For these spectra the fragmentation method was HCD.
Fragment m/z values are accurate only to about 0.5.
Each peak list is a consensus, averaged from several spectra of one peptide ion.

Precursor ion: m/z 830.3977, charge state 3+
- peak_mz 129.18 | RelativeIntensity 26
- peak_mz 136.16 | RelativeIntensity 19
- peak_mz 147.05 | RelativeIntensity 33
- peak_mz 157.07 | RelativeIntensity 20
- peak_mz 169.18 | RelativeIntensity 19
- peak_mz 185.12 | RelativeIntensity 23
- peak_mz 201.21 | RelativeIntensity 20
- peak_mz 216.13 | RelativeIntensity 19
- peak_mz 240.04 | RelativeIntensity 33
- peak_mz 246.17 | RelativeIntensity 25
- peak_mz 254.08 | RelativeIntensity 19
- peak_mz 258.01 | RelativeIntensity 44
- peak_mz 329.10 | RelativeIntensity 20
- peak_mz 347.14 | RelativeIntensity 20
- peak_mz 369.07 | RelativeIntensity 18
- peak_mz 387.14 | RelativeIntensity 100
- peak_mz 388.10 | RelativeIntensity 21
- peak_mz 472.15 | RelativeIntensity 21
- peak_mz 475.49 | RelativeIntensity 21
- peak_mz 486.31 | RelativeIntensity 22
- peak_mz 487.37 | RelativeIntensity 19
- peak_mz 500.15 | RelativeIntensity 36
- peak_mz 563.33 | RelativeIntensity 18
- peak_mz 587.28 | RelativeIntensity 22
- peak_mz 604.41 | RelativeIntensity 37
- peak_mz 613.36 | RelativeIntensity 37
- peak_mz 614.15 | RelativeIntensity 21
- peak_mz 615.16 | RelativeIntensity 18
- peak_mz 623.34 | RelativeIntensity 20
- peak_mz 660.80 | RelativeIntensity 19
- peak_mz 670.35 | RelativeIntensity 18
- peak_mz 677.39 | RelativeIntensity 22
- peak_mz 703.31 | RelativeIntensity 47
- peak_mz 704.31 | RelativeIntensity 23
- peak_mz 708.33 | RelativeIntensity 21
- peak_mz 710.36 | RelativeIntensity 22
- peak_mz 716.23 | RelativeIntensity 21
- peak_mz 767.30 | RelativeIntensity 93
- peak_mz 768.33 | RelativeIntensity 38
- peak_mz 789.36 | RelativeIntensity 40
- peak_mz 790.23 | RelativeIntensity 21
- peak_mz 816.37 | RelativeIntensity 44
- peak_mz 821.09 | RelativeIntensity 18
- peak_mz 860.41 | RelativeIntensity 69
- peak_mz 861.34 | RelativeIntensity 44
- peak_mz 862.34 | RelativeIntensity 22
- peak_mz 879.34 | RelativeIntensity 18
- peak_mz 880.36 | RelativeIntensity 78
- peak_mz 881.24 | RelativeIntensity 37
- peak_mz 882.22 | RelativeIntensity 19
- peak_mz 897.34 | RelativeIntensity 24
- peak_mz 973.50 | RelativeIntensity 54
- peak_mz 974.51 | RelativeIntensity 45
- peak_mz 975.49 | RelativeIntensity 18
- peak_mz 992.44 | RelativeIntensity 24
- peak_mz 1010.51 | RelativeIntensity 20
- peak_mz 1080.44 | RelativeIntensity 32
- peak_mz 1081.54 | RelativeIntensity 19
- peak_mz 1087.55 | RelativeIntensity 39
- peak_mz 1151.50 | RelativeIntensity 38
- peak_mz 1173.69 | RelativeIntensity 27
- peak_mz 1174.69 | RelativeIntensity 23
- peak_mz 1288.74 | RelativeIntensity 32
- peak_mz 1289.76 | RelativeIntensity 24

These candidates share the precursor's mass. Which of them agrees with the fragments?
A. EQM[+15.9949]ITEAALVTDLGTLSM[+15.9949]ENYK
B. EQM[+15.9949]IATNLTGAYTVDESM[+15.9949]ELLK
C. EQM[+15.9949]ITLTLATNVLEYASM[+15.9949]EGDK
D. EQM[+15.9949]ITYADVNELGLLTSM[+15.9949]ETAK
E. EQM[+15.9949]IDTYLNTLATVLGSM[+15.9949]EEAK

Answer: E

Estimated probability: 0.99
Annotated peaks:
- y1, 147.05
- y3, 347.14
- y5, 623.34
- y6, 710.36
- y7, 767.30
- y8, 880.36
- y10, 1080.44
- y11, 1151.50
- b2, 258.01
- b7, 897.34
- b8, 1010.51
- b10 2+, 613.36
- y3-H2O, 329.10
- b2-H2O, 240.04
- b4-H2O, 500.15
- b6-H2O, 716.23
- b7-H2O, 879.34
- b8-H2O, 992.44
- b11-H2O 2+, 660.80
- imm(Y), 136.16
- y7 iso1, 768.33
- y8 iso1, 881.24
- y10 iso1, 1081.54